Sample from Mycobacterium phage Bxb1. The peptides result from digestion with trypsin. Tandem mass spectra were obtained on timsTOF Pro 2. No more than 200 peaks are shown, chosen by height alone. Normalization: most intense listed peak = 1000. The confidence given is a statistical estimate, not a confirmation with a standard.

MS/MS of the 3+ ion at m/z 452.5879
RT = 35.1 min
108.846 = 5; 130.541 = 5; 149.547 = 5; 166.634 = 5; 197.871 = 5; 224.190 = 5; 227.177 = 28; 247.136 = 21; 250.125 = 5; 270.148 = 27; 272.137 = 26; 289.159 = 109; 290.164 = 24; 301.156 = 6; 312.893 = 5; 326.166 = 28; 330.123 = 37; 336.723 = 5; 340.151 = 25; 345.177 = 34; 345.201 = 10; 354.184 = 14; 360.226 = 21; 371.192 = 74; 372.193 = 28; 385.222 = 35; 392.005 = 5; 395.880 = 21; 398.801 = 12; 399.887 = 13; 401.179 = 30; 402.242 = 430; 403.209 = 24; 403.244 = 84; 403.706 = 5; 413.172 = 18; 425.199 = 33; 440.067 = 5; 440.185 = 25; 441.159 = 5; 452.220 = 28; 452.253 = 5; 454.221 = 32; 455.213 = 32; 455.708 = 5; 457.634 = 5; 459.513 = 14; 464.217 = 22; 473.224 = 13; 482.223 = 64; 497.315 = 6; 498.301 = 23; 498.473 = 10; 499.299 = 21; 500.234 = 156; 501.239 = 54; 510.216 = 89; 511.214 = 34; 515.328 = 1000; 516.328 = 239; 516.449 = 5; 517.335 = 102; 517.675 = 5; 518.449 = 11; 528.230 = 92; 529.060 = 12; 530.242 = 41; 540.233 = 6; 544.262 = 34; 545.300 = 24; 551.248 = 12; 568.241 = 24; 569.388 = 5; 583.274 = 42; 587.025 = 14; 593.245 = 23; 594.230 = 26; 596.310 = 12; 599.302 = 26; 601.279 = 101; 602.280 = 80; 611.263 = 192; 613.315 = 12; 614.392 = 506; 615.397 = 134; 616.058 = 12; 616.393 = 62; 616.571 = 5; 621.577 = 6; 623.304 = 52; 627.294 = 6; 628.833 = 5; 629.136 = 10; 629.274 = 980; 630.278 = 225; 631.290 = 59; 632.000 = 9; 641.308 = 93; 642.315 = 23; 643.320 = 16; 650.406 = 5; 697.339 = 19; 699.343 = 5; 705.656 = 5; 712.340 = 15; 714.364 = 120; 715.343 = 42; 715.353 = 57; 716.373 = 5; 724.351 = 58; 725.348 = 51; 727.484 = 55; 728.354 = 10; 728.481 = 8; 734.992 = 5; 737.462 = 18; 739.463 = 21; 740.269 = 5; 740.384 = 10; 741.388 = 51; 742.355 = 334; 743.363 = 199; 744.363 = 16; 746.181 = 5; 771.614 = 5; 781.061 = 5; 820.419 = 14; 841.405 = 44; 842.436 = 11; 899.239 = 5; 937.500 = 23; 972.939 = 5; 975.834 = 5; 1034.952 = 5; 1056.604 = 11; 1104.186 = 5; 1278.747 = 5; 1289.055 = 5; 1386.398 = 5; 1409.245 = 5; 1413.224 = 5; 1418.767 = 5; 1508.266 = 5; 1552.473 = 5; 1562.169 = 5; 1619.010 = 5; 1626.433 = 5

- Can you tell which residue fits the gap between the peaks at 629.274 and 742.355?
  gap=113.081; residue=leucine or isoleucine (L/I); residue mass=113.084

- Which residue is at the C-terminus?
  Arginine, i.e. R.

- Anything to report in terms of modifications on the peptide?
  No, nothing to report.

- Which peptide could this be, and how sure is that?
  TPTAEEIVLINR
Assignment confidence: 99%

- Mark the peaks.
  515.328 [y4] | 629.274 [b6] | 614.392 [y5] | 402.242 [y3] | 742.355 [b7] | 516.328 [y4 isotope] | 630.278 [b6 isotope] | 743.363 [b7 isotope] | 611.263 [b6-H2O] | 500.234 [b5] | 615.397 [y5 isotope] | 714.364 [a7] | 289.159 [y2] | 517.335 [y4 2nd isotope] | 601.279 [a6] | 641.308 [internal PTAEEI] | 528.230 [internal PTAEE] | 403.244 [y3 isotope] | 602.280 [a6 isotope] | 371.192 [b4] | 482.223 [b5-H2O] | 724.351 [b7-H2O] | 727.484 [y6] | 501.239 [b5 isotope] | 725.348 [b7-H2O isotope] | 385.222 [y3-NH3] | 372.193 [b4 isotope] | 272.137 [y2-NH3] | 290.164 [y2 isotope] | 642.315 [internal PTAEEI isotope] | 498.301 [y4-NH3] | 643.320 [internal PTAEEI 2nd isotope] | 744.363 [b7 2nd isotope] | 1056.604 [y9] | 728.481 [y6 isotope] | 497.315 [y4-H2O]

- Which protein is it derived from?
  Head-to-tail adaptor (15, Q9B0A6), residues 17 to 28.

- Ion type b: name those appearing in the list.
  b4, b5, b6 and b7.

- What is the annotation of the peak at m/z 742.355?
  The signal at m/z 742.355 is annotated b7: the first 7 residues (TPTAEEI), charge 1+.

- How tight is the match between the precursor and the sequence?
  Theoretical m/z = 452.5892, thus error = -2.8 ppm.